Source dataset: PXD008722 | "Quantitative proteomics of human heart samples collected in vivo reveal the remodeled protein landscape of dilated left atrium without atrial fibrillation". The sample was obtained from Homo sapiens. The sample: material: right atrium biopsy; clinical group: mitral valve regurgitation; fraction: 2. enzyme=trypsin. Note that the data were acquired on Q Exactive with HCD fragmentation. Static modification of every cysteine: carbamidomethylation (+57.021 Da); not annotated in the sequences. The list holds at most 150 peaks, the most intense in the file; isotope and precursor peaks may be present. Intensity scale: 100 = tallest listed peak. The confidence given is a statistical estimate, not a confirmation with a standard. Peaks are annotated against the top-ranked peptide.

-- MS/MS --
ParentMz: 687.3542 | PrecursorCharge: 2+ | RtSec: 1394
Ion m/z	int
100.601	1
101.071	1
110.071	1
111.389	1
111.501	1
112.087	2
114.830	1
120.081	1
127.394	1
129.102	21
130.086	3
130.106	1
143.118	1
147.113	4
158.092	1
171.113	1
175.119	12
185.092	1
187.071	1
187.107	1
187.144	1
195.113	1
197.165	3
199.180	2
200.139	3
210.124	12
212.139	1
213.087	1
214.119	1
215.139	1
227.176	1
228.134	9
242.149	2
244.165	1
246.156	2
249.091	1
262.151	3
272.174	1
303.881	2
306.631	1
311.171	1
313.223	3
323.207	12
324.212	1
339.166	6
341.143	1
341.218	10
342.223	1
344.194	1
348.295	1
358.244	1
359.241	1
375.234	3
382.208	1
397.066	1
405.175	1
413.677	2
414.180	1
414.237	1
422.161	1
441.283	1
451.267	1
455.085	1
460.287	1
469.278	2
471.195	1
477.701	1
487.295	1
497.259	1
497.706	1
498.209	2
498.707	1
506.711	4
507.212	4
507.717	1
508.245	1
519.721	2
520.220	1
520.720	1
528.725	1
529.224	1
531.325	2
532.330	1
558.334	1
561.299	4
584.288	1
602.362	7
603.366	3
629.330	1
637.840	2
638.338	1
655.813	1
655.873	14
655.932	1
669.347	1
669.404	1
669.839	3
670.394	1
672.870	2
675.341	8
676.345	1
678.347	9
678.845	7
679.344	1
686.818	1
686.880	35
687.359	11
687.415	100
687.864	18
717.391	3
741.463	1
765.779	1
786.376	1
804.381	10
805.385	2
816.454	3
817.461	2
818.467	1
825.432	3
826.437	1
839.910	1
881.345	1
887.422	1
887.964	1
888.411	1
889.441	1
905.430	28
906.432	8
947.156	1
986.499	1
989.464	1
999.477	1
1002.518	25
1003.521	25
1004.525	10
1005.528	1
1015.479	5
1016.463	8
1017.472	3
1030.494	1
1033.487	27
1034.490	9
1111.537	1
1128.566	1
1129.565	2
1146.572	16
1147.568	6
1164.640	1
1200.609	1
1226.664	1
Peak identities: 101.07 [imm(Q)], 112.09 [imm(R-17)], 158.09 [y1-17], 175.12 [y1], 187.07 [int(GE)], 200.14 [a2], 210.12 [b2-18], 228.13 [b2], 242.15 [int(LQ)], 262.15 [y2], 313.22 [a3], 323.21 [b3-18], 324.21 [b3-18 isotope], 341.22 [b3], 342.22 [b3 isotope], 375.23 [y3], 441.28 [a4], 451.27 [b4-18], 469.28 [b4], 508.25 [y9-18(2+)], 561.30 [y5], 629.33 [y11-17(2+)], 637.84 [y11(2+)], 638.34 [y11(2+) isotope], 675.34 [y6], 676.35 [y6 isotope], 678.35 [p-18(2+)], 678.85 [p-18(2+) isotope], 679.34 [p-18(2+) 2nd isotope], 786.38 [y7-18], 804.38 [y7], 805.39 [y7 isotope], 887.42 [y8-18], 888.41 [y8-17], 905.43 [y8], 906.43 [y8 isotope], 999.48 [b9], 1015.48 [y9-18], 1016.46 [y9-17], 1017.47 [y9-17 isotope], 1033.49 [y9], 1034.49 [y9 isotope], 1128.57 [y10-18], 1146.57 [y10], 1147.57 [y10 isotope]
Leading candidate: [Formyl]-AKLQTENGELSR
Assignment confidence: 85%
Runners-up: none
Mods: formylation on the N-terminus; Theoretical neutral mass: 1372.6947 Da; Mass error: -0.6 ppm; Intensity explained: 39%; From protein: Myosin-7 (MYH7, P12883); Residues: 1278-1289; Precursor neutral mass: 1372.694 Da